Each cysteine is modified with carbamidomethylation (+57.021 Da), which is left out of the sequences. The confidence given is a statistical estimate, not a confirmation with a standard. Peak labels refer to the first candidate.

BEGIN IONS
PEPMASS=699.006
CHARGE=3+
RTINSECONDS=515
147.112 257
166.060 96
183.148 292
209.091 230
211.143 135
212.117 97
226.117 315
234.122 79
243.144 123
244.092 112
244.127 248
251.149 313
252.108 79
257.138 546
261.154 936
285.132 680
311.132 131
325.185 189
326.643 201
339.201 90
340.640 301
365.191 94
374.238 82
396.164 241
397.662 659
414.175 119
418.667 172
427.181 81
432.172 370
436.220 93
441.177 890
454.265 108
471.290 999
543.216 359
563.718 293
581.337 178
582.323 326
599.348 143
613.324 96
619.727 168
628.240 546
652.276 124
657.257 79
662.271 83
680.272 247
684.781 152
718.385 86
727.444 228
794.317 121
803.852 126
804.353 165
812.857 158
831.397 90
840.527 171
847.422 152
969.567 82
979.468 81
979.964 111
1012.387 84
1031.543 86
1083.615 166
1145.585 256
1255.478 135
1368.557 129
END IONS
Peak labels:
y1 147.112
y2 261.154
y3 374.238
y4 471.290
y5 599.348
y6 727.444
y7 840.527
y8 969.567
y9 1083.615
y16++ 979.468
b2 285.132
b3 414.175
b4 543.216
b5 680.272
b5++ 340.640
b6 794.317
b6++ 397.662
b7++ 441.177
b8 1012.387
b9++ 563.718
b10 1255.478
b10++ 628.240
b11 1368.557
b11++ 684.781
b13++ 812.857
y2-H2O 243.144
y2-NH3 244.127
y4-NH3 454.265
y5-NH3 582.323
b3-H2O 396.164
b7-H2O++ 432.172
b10-NH3++ 619.727
b13-H2O++ 803.852
a2 257.138
a5 652.276
int PI-CO 183.148
int PI 211.143
int QP 226.117
int NE 244.092
int HN 252.108
int PIN 325.185
int QPI 339.201
b13-H2O++ 13C 804.353
y16++ 13C 979.964
Proposed sequence: HFEEHNSMNELKQPINK
Certainty: 99%
Modified residues: none | Calculated monoisotopic mass: 2093.9953 Da | Share of listed intensity explained: 82% | Precursor neutral mass: 2093.996 Da | Residues the ladder does not order: none

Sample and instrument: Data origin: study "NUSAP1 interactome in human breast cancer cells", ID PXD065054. The sample derives from Homo sapiens. Anti-Flag magnetic bead IP from NETN lysate of MDA-MB-231 Flag-NUSAP1 cells (MG132 10 µM, 6 h); SDS-PAGE, in-gel trypsin digestion; nanoLC (EASY-nLC 1000) coupled to Q Exactive Plus; Proteome Discoverer. Sample details: strain: MDA-MB-231; material: cell lysate; genotype: stable Flag-NUSAP1 expression; health: triple-negative breast cancer; treatment: MG132; dose: 10 µM; time: 6 h; extract: anti-Flag immunoprecipitation. Digestion: trypsin. Fragmentation | HCD.